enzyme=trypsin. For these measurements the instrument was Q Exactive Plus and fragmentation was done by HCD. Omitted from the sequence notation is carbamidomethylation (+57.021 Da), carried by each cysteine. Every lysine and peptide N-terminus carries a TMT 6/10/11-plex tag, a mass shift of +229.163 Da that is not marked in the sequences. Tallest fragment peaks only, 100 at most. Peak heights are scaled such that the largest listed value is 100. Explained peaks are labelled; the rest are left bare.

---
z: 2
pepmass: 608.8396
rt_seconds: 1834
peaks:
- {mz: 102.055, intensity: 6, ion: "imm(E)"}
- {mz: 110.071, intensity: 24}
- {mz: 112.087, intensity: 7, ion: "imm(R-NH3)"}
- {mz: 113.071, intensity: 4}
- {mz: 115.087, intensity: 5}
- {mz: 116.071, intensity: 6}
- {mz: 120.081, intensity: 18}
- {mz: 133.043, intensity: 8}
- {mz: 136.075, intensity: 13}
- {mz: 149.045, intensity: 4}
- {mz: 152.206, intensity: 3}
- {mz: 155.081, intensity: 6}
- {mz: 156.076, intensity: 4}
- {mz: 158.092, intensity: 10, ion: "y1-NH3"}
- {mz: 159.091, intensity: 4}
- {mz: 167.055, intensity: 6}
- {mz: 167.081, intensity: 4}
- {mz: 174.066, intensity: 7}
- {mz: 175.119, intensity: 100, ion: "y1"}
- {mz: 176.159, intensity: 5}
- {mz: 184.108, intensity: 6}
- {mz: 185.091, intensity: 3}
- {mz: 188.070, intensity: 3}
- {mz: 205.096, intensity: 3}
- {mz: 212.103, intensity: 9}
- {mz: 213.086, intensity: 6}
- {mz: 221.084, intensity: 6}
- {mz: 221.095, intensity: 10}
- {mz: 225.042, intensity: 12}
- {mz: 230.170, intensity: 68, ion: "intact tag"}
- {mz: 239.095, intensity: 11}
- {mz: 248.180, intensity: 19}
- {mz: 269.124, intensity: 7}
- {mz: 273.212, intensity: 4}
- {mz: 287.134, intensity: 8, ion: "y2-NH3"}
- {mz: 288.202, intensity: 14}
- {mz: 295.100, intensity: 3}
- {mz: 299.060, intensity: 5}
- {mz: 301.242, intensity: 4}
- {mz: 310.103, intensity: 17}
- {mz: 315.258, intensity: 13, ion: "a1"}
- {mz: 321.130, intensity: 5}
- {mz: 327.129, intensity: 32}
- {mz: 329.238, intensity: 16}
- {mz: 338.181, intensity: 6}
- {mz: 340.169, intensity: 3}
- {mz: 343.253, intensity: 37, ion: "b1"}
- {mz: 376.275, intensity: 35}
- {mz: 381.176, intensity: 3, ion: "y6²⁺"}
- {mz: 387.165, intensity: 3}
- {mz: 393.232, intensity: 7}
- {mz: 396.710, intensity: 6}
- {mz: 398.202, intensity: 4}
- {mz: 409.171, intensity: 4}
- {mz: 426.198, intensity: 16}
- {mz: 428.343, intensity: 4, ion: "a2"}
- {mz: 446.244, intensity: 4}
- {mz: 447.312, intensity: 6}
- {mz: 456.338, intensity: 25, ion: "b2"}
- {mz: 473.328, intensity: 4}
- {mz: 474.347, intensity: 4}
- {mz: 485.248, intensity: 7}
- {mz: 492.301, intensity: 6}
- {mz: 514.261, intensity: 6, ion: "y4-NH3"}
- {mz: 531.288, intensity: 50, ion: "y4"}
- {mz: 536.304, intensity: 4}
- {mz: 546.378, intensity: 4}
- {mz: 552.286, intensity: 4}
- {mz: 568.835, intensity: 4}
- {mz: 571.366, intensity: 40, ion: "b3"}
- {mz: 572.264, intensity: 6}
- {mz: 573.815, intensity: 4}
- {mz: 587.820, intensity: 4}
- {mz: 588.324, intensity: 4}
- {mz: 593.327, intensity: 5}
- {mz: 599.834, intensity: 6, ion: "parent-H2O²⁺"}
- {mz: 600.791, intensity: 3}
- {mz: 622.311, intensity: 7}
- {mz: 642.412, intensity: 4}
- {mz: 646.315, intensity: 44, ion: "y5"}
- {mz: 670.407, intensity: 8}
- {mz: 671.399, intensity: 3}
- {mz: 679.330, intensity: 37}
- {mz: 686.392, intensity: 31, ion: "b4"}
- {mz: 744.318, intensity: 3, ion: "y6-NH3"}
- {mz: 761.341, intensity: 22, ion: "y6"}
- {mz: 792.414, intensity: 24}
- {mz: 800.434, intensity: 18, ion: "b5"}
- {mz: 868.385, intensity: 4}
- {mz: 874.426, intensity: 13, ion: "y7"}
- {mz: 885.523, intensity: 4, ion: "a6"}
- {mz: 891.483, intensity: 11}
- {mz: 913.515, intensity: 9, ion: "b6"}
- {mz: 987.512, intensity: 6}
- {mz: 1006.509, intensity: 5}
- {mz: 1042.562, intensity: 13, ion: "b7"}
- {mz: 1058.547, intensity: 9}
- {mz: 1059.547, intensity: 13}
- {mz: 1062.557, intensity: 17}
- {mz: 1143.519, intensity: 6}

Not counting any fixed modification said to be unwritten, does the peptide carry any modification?
Yes, it has deamidation on N3.

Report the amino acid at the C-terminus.
R = arginine.

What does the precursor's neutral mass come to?
1215.665 Da, from (m/z − 1.00728) × 2.

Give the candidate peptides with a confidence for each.
  LIN(deam)DNLER 0.99

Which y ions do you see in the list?
y1, y4, y5, y6 and y7.

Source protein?
Ribonucleoside triphosphate reductase (E8L03_16020, A0ABX6NJY1), residues 444 to 451; it is shared, with other genes numbering 1.